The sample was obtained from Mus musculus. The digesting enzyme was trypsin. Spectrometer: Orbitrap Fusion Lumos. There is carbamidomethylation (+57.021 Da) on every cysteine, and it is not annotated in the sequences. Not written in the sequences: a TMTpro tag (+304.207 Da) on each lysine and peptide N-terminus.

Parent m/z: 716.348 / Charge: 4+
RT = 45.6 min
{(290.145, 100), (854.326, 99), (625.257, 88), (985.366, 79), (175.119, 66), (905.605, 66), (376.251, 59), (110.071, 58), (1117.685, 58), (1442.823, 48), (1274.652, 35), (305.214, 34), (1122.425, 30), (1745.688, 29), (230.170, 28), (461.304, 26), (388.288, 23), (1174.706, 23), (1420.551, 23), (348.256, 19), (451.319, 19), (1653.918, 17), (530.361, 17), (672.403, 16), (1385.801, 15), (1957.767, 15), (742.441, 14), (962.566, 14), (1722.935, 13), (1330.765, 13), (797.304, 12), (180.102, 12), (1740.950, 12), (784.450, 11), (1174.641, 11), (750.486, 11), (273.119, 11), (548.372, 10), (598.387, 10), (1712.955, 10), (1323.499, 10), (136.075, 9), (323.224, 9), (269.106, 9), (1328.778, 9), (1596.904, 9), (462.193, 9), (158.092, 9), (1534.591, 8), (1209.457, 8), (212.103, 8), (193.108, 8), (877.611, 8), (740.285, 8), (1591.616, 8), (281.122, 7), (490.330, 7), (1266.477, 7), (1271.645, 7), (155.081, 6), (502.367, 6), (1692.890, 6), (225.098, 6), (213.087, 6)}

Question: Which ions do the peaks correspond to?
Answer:
y1 175.119
y2 290.145
y4 462.193
y5 625.257
y6 740.285
y7 797.304
y8 854.326
y9 985.366
y10 1122.425
y11 1209.457
y12 1266.477
y13 1323.499
y14 1420.551
y16 1534.591
y17 1591.616
y19 1745.688
y21 1957.767
b1 376.251
b3 905.605
b5 1117.685
b6 1174.706
b8 1328.778
b9 1385.801
b10 1442.823
b12 1596.904
b13 1653.918
b14 1740.950
y1-NH3 158.092
y2-NH3 273.119
b14-H2O 1722.935
a1 348.256
a3 877.611
a14 1712.955
internal-GP 155.081
internal-GPG 212.103
internal-PD 213.087
internal-SH 225.098
internal-HM 269.106
internal-PK-CO 502.367
internal-PK 530.361
internal-PKPD 742.441
immonium H 110.071
immonium Y 136.075
cleaved tag 305.214

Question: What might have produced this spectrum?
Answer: APKPDGPGGGPGGSHMGGN[Deamidated]YGDDR 0.99